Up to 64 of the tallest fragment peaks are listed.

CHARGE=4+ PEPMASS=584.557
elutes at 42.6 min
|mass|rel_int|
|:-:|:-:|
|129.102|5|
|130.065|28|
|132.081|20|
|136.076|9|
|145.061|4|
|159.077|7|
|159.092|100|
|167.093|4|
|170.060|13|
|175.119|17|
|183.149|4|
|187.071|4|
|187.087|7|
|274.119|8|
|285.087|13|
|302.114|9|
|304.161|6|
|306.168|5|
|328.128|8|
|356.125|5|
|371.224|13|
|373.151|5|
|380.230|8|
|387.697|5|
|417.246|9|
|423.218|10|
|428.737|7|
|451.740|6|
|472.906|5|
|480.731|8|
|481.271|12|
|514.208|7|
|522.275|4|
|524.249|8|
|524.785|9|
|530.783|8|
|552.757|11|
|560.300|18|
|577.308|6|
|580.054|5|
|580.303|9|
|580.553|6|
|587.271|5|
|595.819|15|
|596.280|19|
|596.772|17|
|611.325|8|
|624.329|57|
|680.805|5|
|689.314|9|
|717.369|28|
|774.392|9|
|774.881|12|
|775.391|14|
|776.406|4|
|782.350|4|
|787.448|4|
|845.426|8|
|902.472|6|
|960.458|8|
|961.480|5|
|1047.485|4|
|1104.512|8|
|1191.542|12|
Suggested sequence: EYRKPIDWGAASPAVQ[Deamidated]SFRR
Assignment confidence: probable
Intensity explained: 47%
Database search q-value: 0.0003
Protein: Gamma-crystallin S (CRYGS, P22914)
Residues: 156-175
Stretches of unproven order: E1-K4, P5-I6, S12-R19
Annotated peaks: 136.076 is imm. Y | 159.077 is int AS | 159.092 is imm. W | 175.119 is y1+ | 274.119 is int DW-CO | 302.114 is int DW | 451.740 is b7++ | 524.785 is y9++ | 560.300 is y10++ | 577.308 is b4+ | 580.054 is parent-H2O++++ | 580.303 is parent-NH3++++ | 580.553 is parent-NH3++++ 13C | 595.819 is y11++ | 624.329 is y12++ | 717.369 is y13++ | 774.881 is y14++ | 776.406 is y6-NH3+ | 787.448 is b6+ | 902.472 is b7+

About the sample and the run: This one is from Homo sapiens. Experimental condition: material: lens fiber cells; extract: urea-insoluble fraction; lens region: inner nucleus. The protease used was trypsin. Recorded with HCD fragmentation (instrument: Q Exactive).